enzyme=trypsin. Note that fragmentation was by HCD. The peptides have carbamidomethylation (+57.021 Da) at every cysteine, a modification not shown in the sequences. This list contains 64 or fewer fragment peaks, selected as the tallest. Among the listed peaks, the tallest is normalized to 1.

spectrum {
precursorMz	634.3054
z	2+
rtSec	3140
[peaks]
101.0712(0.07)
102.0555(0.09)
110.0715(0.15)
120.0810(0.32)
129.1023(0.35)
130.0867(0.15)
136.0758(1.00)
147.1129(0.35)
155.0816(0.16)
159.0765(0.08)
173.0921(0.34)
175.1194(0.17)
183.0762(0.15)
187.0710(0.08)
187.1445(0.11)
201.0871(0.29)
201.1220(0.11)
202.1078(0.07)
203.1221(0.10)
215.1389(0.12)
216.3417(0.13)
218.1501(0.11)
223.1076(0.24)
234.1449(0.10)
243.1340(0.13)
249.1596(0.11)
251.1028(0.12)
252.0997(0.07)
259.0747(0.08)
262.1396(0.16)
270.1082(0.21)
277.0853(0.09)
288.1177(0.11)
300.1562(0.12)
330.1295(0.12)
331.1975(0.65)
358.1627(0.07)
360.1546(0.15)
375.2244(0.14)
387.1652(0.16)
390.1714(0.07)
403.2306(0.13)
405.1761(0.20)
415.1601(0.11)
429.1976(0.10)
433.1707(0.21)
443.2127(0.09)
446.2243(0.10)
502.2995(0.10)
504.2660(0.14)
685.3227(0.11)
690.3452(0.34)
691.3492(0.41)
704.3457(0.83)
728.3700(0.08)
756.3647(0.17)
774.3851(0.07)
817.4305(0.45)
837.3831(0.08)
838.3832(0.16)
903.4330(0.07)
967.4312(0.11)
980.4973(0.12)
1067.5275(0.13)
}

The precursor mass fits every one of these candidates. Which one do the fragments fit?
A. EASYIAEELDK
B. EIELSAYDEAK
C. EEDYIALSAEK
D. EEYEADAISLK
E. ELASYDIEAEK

Which one? A, EASYIAEELDK. Matched b and y ion counts: 10 for A, 3 for B, 1 for C, 1 for D and 3 for E.

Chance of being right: 99%
Ions assigned:
102.0555 a1
129.1023 y1-H2O
130.0867 y1-NH3
136.0758 immonium Y
147.1129 y1
159.0765 AS internal
173.0921 a2
183.0762 b2-H2O
201.0871 b2
215.1389 EL-CO internal
223.1076 SY-CO internal
243.1340 EL internal
251.1028 SY internal
262.1396 y2
270.1082 b3-H2O
288.1177 b3
330.1295 AEE internal
358.1627 ELD internal
375.2244 y3
433.1707 b4-H2O
443.2127 IAEE internal
504.2660 y4
704.3457 y6
817.4305 y7
980.4973 y8
1067.5275 y9
Probable second peptide in the scan: ADIEM(ox)PFDPSK/2 at m/z 633.29, with b2 187.0710, y2 234.1449, b3 300.1562, y3 331.1975, b4 429.1976, y4 446.2243, y6 690.3452, y7 837.3831